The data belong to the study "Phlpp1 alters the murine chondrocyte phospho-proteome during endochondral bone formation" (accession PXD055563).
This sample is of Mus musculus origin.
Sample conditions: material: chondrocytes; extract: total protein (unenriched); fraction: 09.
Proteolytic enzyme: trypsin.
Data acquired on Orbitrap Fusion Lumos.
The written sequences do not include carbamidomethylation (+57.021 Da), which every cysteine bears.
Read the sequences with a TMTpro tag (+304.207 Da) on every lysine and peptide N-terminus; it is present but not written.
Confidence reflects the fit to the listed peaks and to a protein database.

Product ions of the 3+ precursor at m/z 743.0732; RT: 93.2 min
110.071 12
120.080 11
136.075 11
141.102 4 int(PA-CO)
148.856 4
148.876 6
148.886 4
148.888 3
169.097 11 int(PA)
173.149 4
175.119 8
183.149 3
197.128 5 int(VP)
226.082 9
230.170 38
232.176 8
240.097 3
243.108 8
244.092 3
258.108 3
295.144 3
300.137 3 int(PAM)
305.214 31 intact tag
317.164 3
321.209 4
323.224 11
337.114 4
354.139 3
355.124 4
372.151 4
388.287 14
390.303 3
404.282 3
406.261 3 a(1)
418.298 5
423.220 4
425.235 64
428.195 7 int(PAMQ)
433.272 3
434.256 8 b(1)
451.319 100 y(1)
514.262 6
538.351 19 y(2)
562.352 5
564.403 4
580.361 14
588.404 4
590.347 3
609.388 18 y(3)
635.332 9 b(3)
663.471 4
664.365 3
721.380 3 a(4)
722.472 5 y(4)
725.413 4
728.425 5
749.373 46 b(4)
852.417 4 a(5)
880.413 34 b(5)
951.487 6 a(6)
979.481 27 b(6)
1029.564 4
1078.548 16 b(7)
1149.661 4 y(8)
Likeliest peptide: ESNNMVVPAMQLASK [near certain, 99%]
Mods: only the fixed ones; Molecular formula: C83[13C]14H165N21[15N]4O29S2; Calculated mass: 2226.1998 Da; Precursor error: -0.9 ppm; Share of listed intensity explained: 53%; Backbone bonds with an ion: 10 of 14; Protein: MAU2 chromatid cohesion factor homolog (Mau2, Q9D2X5); Stretches of unproven order: S2-N3, P8-Q11